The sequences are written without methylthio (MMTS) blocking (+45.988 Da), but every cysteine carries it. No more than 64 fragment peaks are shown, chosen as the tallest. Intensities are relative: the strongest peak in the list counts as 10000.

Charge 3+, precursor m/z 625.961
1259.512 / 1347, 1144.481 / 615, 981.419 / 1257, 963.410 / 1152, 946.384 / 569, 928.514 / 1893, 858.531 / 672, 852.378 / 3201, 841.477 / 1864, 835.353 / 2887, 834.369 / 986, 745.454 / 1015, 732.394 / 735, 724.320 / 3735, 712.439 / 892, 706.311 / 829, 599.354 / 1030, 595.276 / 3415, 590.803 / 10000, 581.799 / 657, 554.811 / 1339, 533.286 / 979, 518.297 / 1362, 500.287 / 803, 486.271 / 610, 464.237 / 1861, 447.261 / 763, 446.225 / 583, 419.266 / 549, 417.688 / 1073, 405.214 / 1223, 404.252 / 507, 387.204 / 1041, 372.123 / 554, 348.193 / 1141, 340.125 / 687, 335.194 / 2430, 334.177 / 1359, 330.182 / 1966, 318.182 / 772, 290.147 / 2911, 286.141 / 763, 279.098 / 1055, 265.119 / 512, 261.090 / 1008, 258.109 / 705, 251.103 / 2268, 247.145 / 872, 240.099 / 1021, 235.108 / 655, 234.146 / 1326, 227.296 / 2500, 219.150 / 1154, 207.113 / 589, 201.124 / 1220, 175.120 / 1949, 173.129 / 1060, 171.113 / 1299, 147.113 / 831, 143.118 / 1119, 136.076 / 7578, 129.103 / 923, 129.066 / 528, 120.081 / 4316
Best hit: LSFVAVDYEQEMETSK
Confidence: 99%
Elemental formula: C82H126N18O30S; Theoretical neutral mass: 1874.8608 Da; Matched intensity: 68%; Residues the ladder does not order: L1-S2
What each peak is:
y1: 147.113
y2: 234.146
y3: 335.194
y4: 464.237
y5: 595.276
y6: 724.320
y7: 852.378
y8: 981.419
y9: 1144.481
y10: 1259.512
b2: 201.124
b3: 348.193
b4: 447.261
b5: 518.297
b7: 732.394
y1-H2O: 129.103
y4-H2O: 446.225
y6-H2O: 706.311
y7-H2O: 834.369
y7-NH3: 835.353
y7-H2O^2: 417.688
y8-H2O: 963.410
b3-H2O: 330.182
b5-H2O: 500.287
b6-H2O: 599.354
a2: 173.129
a4: 419.266
internal VA-CO: 143.118
internal VA: 171.113
internal SF-CO: 207.113
internal FV-CO: 219.150
internal SF: 235.108
internal EQ-H2O: 240.099
internal FV: 247.145
internal DY-CO: 251.103
internal EQ: 258.109
internal EM: 261.090
internal DY: 279.098
internal AVD: 286.141
internal FVA: 318.182
internal SFV: 334.177
internal SFVA: 405.214
F immonium: 120.081
Y immonium: 136.076

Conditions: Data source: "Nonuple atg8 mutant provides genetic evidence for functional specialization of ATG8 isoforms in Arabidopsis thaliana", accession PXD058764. Sample origin: Arabidopsis thaliana. Recorded for this sample: strain: Col-0; material: seedlings, 7-day-old; extract: streptavidin pull-down of biotinylated proteins, on-bead trypsin digest. Peptides were produced with trypsin as the protease. Instrument = Orbitrap Exploris 480; fragmentation = HCD.